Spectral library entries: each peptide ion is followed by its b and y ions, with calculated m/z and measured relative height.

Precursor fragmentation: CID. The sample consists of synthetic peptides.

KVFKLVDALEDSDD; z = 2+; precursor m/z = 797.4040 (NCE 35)
249.072 3 y2+
336.104 4 y3+
375.239 4 b3+
451.131 7 y4+
503.334 10 b4+
507.821 3 b9++
572.342 5 b10++
580.173 18 y5+
616.418 14 b5+
629.856 39 b11++
673.372 12 b12++
693.257 17 y6+
715.487 44 b6+
730.885 100 b13++
733.357 3 y13++
764.294 21 y7+
830.513 42 b7+
879.321 17 y8+
901.551 25 b8+
978.390 9 y9+
1014.635 53 b9+
1091.474 7 y10+
1143.677 33 b10+
1219.569 8 y11+
1258.704 15 b11+
1345.736 2 b12+
1366.637 12 y12+
1465.706 8 y13+

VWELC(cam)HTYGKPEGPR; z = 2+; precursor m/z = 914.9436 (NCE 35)
272.172 1 y2+
286.155 6 b2+
329.193 32 y3+
415.198 14 b3+
458.236 2 y4+
502.762 1 y9++
528.282 6 b4+
545.245 1 b8++
555.289 100 y5+
571.291 5 y10++
651.306 15 y11++
683.383 15 y6+
688.312 5 b5+
707.848 42 y12++
740.405 53 y7+
772.370 36 y13++
779.361 1 b13++
825.371 22 b6+
827.888 5 b14++
865.409 23 y14++
903.468 50 y8+
926.419 14 b7+
1004.516 58 y9+
1089.482 26 b8+
1141.575 64 y10+
1146.504 15 b9+
1274.599 46 b10+
1301.606 32 y11+
1414.690 8 y12+
1500.694 23 b12+
1543.732 5 y13+
1557.715 2 b13+

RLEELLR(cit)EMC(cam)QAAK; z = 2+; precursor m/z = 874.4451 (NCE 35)
270.192 4 b2+
289.187 7 y3+
399.235 21 b3+
417.246 6 y4+
419.183 1 y7++
456.269 1 b7++
497.726 2 y8++
520.790 3 b8++
528.278 33 b4+
577.276 13 y5+
586.311 4 b9++
610.810 1 y10++
641.362 21 b5+
666.326 2 b10++
675.331 2 y11++
708.317 50 y6+
730.355 10 b11++
739.853 3 y12++
754.446 55 b6+
765.874 16 b12++
796.395 4 y13++
801.392 12 b13++
837.359 100 y7+
911.531 21 b7+
994.444 9 y8+
1040.573 25 b8+
1107.529 8 y9+
1171.614 16 b9+
1220.613 10 y10+
1331.645 9 b10+
1349.655 8 y11+
1459.703 10 b11+
1530.740 19 b12+
1601.777 16 b13+

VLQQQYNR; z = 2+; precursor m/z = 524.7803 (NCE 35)
175.119 11 y1+
213.160 32 b2+
289.162 36 y2+
290.646 7 y4++
341.218 30 b3+
418.704 100 y6++
452.225 70 y3+
469.277 17 b4+
475.246 35 y7++
580.284 55 y4+
597.336 21 b5+
708.342 98 y5+
760.399 12 b6+
836.401 80 y6+
874.442 8 b7+
949.485 3 y7+

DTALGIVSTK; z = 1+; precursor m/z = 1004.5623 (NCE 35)
335.193 17 y3+
401.203 4 b4+
434.261 49 y4+
458.225 30 b5+
547.345 13 y5+
571.309 61 b6+
604.366 47 y6+
670.377 40 b7+
717.451 41 y7+
757.409 12 b8+
788.488 25 y8+
858.457 6 b9+
889.535 100 y9+

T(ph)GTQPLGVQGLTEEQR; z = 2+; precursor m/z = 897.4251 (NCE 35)
303.178 8 y2+
340.090 3 b3+
432.220 17 y3+
468.149 9 b4+
480.741 2 y8++
530.275 1 y9++
558.786 2 y10++
561.263 14 y4+
565.202 2 b5+
615.328 2 y11++
662.310 48 y5+
663.854 25 y12++
678.286 12 b6+
727.884 62 y13++
735.307 5 b7+
775.394 21 y6+
778.407 8 y14++
806.918 6 y15++
832.416 58 y7+
834.376 24 b8+
960.474 57 y8+
962.434 12 b9+
1019.456 3 b10+
1059.543 21 y9+
1116.564 56 y10+
1132.540 7 b11+
1229.648 4 y11+
1233.588 2 b12+
1326.701 100 y12+
1362.630 2 b13+
1454.760 2 y13+
1491.673 2 b14+
1619.731 2 b15+

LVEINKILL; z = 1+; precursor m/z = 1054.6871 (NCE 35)
342.202 3 b3+
455.286 3 b4+
486.365 2 y4+
569.329 5 b5+
600.408 4 y5+
697.424 19 b6+
713.492 3 y6+
810.508 100 b7+
842.535 3 y7+
923.592 83 b8+
941.603 12 y8+

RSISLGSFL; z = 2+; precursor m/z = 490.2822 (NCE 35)
279.170 67 y2+
351.201 4 b7++
357.224 18 b3+
366.202 9 y3+
423.224 27 y4+
424.735 53 b8++
444.257 20 b4+
536.308 18 y5+
557.341 38 b5+
614.362 18 b6+
623.340 9 y6+
701.394 100 b7+
848.462 96 b8+

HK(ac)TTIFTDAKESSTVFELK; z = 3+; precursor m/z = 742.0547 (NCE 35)
255.637 1 b4++
260.197 12 y2+
308.172 18 b2+
312.179 2 b5++
368.716 3 y6++
385.713 2 b6++
389.239 6 y3+
409.219 3 b3+
412.232 3 y7++
436.237 2 b7++
455.748 5 y8++
493.751 3 b8++
510.267 2 b4+
520.269 10 y9++
529.269 7 b9++
536.308 12 y4+
584.316 23 y10++
593.317 14 b10++
619.835 53 y11++
623.351 26 b5+
635.376 9 y5+
657.838 20 b11++
677.348 15 y12++
701.354 17 b12++
727.872 30 y13++
736.424 12 y6+
770.420 22 b6+
795.394 6 b14++
801.406 15 y14++
823.456 19 y7+
844.928 10 b15++
857.949 10 y15++
871.467 18 b7+
908.472 13 y16++
910.488 43 y8+
918.462 7 b16++
958.996 84 y17++
982.984 40 b17++
986.494 44 b8+
1039.531 100 y9+
1044.049 45 y18++
1057.531 36 b9+
1167.626 12 y10+
1185.626 5 b10+
1238.663 9 y11+
1314.669 2 b11+
1353.690 7 y12+
1454.737 2 y13+

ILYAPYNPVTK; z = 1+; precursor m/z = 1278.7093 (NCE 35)
444.282 25 y4+
461.276 2 b4+
558.329 13 b5+
721.392 5 b6+
818.441 100 y7+
835.435 10 b7+
889.478 32 y8+
932.488 2 b8+
1031.556 5 b9+
1052.541 19 y9+
1132.604 3 b10+
1165.625 2 y10+